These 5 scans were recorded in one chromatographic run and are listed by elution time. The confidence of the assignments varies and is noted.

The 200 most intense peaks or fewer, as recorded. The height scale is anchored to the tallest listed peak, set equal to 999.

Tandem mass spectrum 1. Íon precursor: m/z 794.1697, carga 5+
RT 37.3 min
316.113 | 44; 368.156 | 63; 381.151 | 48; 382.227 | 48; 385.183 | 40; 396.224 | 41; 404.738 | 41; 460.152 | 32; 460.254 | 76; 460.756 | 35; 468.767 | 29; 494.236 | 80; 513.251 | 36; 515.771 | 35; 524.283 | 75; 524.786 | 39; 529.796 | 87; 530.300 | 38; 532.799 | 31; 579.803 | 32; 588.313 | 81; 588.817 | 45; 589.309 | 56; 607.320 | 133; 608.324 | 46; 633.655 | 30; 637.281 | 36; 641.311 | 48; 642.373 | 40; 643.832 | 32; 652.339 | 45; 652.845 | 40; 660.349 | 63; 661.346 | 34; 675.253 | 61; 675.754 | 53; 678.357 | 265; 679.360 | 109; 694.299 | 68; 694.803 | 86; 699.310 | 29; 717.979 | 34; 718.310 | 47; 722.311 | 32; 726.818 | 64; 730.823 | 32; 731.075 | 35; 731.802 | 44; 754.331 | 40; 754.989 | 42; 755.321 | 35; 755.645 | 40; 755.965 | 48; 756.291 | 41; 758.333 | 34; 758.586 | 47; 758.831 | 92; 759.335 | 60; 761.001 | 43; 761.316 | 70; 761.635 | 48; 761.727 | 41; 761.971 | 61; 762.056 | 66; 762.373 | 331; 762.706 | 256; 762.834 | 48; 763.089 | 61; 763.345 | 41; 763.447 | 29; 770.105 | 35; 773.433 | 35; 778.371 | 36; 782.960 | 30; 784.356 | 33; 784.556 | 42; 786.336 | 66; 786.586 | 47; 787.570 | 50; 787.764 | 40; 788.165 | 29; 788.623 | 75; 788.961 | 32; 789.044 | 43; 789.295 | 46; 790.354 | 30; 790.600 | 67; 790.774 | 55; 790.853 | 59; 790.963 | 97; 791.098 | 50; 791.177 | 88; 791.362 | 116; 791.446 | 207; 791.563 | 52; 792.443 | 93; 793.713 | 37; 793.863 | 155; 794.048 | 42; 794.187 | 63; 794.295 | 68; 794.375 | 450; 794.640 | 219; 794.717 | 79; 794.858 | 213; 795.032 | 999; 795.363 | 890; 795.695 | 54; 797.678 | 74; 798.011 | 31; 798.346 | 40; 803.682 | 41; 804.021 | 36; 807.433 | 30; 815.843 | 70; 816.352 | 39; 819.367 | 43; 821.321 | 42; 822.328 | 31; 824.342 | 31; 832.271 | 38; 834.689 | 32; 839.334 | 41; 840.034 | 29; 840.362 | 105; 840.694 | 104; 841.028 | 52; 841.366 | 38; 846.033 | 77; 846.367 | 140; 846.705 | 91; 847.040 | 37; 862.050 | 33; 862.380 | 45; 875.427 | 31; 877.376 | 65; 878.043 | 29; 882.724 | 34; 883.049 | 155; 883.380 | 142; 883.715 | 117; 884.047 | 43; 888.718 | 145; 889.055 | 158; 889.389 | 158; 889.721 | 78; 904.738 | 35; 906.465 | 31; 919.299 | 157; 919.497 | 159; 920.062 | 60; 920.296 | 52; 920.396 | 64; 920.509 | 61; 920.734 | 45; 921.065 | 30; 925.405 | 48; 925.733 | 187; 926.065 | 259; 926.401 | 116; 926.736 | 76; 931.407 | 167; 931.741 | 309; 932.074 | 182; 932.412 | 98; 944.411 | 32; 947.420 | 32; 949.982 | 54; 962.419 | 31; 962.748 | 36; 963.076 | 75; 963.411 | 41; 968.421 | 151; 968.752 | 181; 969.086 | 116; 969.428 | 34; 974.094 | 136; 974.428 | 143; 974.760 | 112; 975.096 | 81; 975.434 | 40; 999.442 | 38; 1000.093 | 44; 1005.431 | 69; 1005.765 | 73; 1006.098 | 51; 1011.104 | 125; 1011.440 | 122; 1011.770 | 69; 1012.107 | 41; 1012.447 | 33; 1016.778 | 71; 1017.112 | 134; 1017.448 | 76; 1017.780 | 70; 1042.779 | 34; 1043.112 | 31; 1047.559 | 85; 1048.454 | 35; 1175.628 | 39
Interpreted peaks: [(931.741, "y23^3 M+1"), (678.357, "b6"), (791.446, "b7"), (932.074, "y23^3 M+2"), (931.407, "y23^3"), (919.497, "b8"), (889.389, "y22^3 M+2"), (889.055, "y22^3 M+1"), (888.718, "y22^3"), (974.428, "y24^3 M+1"), (846.367, "y21^3 M+1"), (974.094, "y24^3"), (1017.112, "y25^3 M+1"), (607.320, "b5"), (974.760, "y24^3 M+2"), (679.360, "b6 M+1"), (932.412, "y23^3 M+3"), (792.443, "b7 M+1"), (846.705, "y21^3 M+2"), (694.803, "y12^2 M+1"), (1047.559, "b9"), (588.313, "b10^2"), (975.096, "y24^3 M+3"), (494.236, "b4"), (889.721, "y22^3 M+3"), (846.033, "y21^3"), (1017.448, "y25^3 M+2"), (460.254, "b8^2"), (524.283, "b9^2"), (1016.778, "y25^3"), (1017.780, "y25^3 M+3"), (815.843, "y14^2"), (694.299, "y12^2"), (660.349, "b6-18"), (589.309, "b5-18"), (641.311, "y6"), (381.151, "b3"), (718.310, "y18^3 M+1"), (608.324, "b5 M+1"), (588.817, "b10^2 M+1"), (652.339, "b11^2"), (396.224, "b7^2"), (385.183, "int(QQQ)"), (652.845, "b11^2 M+1"), (1175.628, "b10"), (524.786, "b9^2 M+1"), (847.040, "y21^3 M+3"), (637.281, "y11^2"), (778.371, "y7"), (513.251, "y5"), (773.433, "b7-18"), (515.771, "b9-17^2"), (460.756, "b8^2 M+1"), (717.979, "y18^3"), (661.346, "b6-18 M+1"), (579.803, "b10-17^2"), (643.832, "b11-17^2"), (763.447, "a7")]
Call: ENHLLALQQQQQQQQHQQQNENSAM(+15.99)W(+3.99)HQGHGSR
Chance of being right: 85%
Mods: oxidation on M25 and oxidation to kynurenine on W26; Mass error: +1.2 ppm; Order taken from the database: E1-H3, H16-Q19, N20-E21, S23-W26, G29-R33

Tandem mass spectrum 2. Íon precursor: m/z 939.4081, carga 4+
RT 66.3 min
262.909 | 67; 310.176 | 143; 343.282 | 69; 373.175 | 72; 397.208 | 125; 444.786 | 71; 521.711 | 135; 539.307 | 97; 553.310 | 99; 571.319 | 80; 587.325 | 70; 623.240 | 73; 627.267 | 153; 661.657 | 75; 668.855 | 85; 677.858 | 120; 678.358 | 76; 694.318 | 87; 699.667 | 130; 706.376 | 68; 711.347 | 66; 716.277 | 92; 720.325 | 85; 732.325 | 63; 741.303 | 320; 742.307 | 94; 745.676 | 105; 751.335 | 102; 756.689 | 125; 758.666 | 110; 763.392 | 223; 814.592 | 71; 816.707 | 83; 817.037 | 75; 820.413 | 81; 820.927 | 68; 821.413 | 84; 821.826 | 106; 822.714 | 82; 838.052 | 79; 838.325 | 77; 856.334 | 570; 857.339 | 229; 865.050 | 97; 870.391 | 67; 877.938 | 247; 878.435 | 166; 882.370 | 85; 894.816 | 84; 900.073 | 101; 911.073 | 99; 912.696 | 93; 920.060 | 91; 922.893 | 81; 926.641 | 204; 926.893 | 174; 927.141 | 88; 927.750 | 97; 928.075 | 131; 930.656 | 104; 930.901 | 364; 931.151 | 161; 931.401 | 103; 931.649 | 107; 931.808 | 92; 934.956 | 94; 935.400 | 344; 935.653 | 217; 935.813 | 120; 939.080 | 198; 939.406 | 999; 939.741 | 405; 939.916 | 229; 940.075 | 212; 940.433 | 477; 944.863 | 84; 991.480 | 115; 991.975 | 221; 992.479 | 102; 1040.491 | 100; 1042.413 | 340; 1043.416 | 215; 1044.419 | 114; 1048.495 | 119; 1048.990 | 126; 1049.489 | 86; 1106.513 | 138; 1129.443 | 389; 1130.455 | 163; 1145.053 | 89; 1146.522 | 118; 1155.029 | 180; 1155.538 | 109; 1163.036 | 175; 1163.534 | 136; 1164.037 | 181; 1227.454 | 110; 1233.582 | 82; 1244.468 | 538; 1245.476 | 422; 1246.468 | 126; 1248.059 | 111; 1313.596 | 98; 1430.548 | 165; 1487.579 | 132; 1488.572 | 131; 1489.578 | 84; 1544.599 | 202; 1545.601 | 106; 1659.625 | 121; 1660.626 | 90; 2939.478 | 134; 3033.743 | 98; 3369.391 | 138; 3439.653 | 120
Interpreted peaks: [(939.406, "precursor^4"), (856.334, "y7"), (1244.468, "y10"), (1245.476, "y10 M+1"), (1129.443, "y9"), (1042.413, "y8"), (741.303, "y6"), (857.339, "y7 M+1"), (763.392, "b15^2"), (991.975, "b19^2 M+1"), (1043.416, "y8 M+1"), (1544.599, "y13"), (1164.037, "b23^2 M+2"), (1163.036, "b23^2"), (1430.548, "y11"), (1130.455, "y9 M+1"), (627.267, "y5"), (310.176, "y2"), (1163.534, "b23^2 M+1"), (521.711, "y8^2"), (1487.579, "y12"), (1488.572, "y12 M+1"), (1048.990, "b20^2 M+1"), (397.208, "y3"), (756.689, "b22^3"), (1659.625, "y14"), (677.858, "b13^2"), (1048.495, "b20^2"), (991.480, "b19^2"), (1044.419, "y8 M+2"), (1227.454, "y10-17"), (1545.601, "y13 M+1"), (992.479, "b19^2 M+2"), (553.310, "b5-18"), (1313.596, "b25^2"), (539.307, "b10^2"), (742.307, "y6 M+1"), (1660.626, "y14 M+1"), (1049.489, "b20^2 M+2"), (668.855, "b13-18^2"), (1489.578, "y12 M+2"), (820.413, "b16^2"), (571.319, "b5"), (838.325, "y7-18"), (678.358, "b13^2 M+1"), (587.325, "b12-18^2"), (706.376, "b14^2")]
Call: EANKKPPLAQGGYGNNNNNNN(+0.98)GGWDSWDNDDSYK
Chance of being right: 80%
Could also be: EANKKPPLAQGGYGNNN(+0.98)NNNNGGWDSWDNDDSYK [10%]
The doubt is over which residue is modified.
Organism: Arabidopsis thaliana

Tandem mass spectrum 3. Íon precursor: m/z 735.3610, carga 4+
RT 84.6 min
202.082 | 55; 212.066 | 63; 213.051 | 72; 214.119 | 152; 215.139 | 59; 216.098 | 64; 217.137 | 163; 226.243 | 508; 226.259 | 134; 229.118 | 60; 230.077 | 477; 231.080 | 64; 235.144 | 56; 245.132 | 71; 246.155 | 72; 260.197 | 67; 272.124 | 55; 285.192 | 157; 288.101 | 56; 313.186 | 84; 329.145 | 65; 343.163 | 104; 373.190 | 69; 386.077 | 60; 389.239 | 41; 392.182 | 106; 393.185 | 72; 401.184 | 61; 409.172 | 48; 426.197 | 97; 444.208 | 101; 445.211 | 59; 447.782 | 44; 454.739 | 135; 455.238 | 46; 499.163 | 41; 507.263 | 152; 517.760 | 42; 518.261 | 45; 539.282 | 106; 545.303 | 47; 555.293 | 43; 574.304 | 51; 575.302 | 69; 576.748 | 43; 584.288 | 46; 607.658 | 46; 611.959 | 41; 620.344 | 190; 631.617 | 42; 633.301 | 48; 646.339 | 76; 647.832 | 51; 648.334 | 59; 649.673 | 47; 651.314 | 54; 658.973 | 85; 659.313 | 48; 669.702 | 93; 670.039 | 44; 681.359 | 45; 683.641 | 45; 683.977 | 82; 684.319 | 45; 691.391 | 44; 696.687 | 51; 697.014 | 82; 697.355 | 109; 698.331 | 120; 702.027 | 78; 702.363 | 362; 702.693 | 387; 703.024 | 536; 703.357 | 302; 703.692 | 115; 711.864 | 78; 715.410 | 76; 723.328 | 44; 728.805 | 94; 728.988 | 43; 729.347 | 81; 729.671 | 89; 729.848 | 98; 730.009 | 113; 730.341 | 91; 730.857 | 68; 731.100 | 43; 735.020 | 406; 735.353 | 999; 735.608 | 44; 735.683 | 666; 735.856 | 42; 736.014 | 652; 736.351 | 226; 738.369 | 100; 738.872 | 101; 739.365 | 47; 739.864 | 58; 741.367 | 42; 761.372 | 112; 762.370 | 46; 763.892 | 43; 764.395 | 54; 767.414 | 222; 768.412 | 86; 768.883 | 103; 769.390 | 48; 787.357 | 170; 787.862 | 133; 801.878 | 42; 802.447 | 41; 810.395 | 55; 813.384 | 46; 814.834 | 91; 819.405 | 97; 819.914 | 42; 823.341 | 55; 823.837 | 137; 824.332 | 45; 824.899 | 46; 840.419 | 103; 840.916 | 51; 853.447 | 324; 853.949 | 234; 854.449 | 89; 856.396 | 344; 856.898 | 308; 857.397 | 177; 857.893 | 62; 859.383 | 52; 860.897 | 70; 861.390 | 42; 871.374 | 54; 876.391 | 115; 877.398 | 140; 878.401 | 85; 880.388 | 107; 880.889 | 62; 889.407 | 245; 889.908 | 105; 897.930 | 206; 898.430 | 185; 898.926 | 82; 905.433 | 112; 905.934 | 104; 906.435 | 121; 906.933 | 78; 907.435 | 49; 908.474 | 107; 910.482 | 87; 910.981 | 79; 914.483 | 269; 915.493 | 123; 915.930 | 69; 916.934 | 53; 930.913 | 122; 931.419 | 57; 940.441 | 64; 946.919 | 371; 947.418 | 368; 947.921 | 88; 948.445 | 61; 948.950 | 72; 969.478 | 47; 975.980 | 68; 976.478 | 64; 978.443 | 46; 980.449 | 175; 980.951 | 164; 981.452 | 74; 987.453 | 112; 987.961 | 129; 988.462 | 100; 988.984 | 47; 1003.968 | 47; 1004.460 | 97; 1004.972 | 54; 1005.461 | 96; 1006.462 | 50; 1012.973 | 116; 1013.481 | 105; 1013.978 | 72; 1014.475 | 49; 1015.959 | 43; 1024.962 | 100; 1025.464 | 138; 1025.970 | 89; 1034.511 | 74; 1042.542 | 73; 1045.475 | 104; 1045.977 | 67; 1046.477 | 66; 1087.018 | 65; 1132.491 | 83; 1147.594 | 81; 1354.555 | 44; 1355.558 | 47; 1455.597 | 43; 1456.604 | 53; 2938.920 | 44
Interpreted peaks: [(914.483, "y7"), (767.414, "y6"), (620.344, "y5"), (507.263, "y4"), (915.493, "y7 M+1"), (906.435, "b19^2 M+2"), (1012.973, "b21^2"), (905.433, "b19^2"), (1013.481, "b21^2 M+1"), (905.934, "b19^2 M+1"), (768.883, "b16^2"), (1004.460, "b21-17^2"), (819.405, "b17^2"), (768.412, "y6 M+1"), (711.864, "b15^2"), (906.933, "b19^2 M+3"), (1042.542, "y8"), (1013.978, "b21^2 M+2"), (245.132, "y4-18^2"), (940.441, "b20-17^2"), (648.334, "b13^2 M+1"), (810.395, "b17-18^2"), (651.314, "y11^2"), (647.832, "b13^2"), (1014.475, "b21^2 M+3"), (769.390, "b16^2 M+1"), (1003.968, "b21-18^2"), (691.391, "b7"), (731.100, "precursor-17^4"), (555.293, "b11^2"), (1015.959, "y19-17^2"), (819.914, "b17^2 M+1")]
Call: KHTGPGILSM(+15.99)ANAGANTN(+0.98)GSQFFIC(+57.02)TVK
Chance of being right: 85%
Mods: oxidation on M10, deamidation on N18 and carbamidomethylation on C25; Mass error: +1.2 ppm; Order taken from the database: K1-I7, L8-A11, N12-A13, G14-A15, N18-G19, C25-K28

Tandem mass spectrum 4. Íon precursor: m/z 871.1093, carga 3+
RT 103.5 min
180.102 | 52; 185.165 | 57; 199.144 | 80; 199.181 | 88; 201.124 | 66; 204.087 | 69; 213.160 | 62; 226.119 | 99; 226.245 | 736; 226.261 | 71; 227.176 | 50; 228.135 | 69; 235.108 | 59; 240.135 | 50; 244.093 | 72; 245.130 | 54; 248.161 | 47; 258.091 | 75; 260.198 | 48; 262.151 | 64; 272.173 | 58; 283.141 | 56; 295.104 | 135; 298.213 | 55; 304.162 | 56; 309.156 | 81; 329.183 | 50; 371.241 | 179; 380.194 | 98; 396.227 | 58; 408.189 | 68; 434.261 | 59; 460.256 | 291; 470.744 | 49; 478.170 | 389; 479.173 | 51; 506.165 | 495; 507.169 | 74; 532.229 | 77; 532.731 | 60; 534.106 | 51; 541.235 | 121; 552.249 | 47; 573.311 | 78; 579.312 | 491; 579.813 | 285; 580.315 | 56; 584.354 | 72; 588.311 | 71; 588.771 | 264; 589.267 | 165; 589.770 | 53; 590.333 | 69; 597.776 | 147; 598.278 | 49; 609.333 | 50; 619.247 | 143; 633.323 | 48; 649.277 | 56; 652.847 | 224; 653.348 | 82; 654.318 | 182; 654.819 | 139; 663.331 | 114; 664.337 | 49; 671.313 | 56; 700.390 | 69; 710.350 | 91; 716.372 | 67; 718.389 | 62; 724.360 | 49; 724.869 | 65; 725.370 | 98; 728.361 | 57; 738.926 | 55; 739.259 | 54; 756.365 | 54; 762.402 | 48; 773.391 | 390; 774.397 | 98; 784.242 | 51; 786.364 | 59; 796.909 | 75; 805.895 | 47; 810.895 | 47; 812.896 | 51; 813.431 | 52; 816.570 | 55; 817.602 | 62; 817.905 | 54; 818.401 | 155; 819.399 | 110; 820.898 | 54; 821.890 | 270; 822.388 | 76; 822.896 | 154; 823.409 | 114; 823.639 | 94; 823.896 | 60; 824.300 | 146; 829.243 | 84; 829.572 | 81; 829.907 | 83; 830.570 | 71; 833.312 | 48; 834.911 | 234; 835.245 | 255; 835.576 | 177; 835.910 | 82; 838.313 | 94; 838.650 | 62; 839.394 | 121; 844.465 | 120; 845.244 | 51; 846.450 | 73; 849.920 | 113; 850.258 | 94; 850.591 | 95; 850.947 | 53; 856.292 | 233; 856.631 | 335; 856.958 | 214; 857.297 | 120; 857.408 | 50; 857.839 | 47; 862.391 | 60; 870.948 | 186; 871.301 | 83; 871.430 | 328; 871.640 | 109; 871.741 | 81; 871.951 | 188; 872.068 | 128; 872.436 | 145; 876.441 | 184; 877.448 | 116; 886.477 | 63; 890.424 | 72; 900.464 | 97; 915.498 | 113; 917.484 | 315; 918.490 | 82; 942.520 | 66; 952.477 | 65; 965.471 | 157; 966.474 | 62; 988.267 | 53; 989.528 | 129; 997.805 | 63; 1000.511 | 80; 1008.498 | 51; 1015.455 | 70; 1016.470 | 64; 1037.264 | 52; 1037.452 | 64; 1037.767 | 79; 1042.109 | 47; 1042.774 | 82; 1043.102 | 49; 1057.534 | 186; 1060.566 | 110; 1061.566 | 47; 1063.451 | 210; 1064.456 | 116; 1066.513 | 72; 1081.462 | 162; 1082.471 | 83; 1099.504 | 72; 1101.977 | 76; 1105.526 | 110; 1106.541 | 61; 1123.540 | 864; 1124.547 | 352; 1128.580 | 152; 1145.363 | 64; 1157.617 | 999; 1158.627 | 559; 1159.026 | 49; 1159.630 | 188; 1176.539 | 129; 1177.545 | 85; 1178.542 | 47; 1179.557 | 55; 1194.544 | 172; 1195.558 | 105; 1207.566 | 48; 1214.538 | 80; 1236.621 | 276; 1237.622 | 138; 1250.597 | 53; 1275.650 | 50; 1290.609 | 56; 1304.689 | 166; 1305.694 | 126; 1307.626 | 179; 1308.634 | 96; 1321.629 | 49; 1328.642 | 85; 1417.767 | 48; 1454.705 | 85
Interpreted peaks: [(1157.617, "y11"), (1158.627, "y11 M+1"), (579.312, "y11^2"), (579.813, "y11^2 M+1"), (652.847, "y12^2"), (1063.451, "b9-18"), (1159.630, "y11 M+2"), (876.441, "y8"), (1307.626, "b11"), (1194.544, "b10"), (1304.689, "y12"), (1081.462, "b9"), (1176.539, "b10-18"), (989.528, "y9"), (1305.694, "y12 M+1"), (1064.456, "b9-18 M+1"), (877.448, "y8 M+1"), (663.331, "y6"), (1060.566, "y10"), (1195.558, "b10 M+1"), (1308.634, "b11 M+1"), (1177.545, "b10-18 M+1"), (1454.705, "b12"), (1082.471, "b9 M+1"), (653.348, "y12^2 M+1"), (700.390, "y13-18^2"), (434.261, "y4"), (396.227, "int(PAIN)"), (1290.609, "b11-17"), (580.315, "y11^2 M+2"), (609.333, "int(PAINVN)"), (664.337, "y6 M+1"), (1417.767, "y13"), (762.402, "y7"), (248.161, "y2"), (1178.542, "b10-18 M+2"), (552.249, "b4"), (1061.566, "y10 M+1")]
Call: LYQM(+15.99)QQN(+0.98)GTLLFPAINVNDSVTK
Chance of being right: 80%

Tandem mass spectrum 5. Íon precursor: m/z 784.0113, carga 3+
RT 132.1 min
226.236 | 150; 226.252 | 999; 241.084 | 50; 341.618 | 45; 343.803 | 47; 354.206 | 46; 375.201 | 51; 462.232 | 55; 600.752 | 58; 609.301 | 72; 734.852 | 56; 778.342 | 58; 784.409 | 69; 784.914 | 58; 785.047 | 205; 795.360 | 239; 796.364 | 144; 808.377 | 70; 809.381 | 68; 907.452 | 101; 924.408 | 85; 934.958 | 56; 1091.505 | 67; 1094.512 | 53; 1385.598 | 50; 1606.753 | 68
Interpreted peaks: [(795.360, "y7"), (796.364, "y7 M+1"), (907.452, "b7"), (924.408, "y8"), (609.301, "y5"), (808.377, "b6"), (809.381, "b6 M+1"), (778.342, "b13^2"), (600.752, "y10^2"), (462.232, "y4"), (375.201, "y3")]
Call: AFVHW(+3.99)YVGEGM(+15.99)EEGEFSEAR
Chance of being right: 35%

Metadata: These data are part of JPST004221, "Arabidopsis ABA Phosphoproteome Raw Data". The sample was obtained from Arabidopsis thaliana. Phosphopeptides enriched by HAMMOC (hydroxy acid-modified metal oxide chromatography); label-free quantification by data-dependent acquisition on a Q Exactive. The sample: strain: Col-0; genotype: wild type; material: shoot; treatment: abscisic acid (ABA); dose: 50 µM; time: 90 min; extract: phosphopeptide enrichment (HAMMOC). Proteolytic enzyme: trypsin. Mass spectrometer Q Exactive, fragmentation HCD.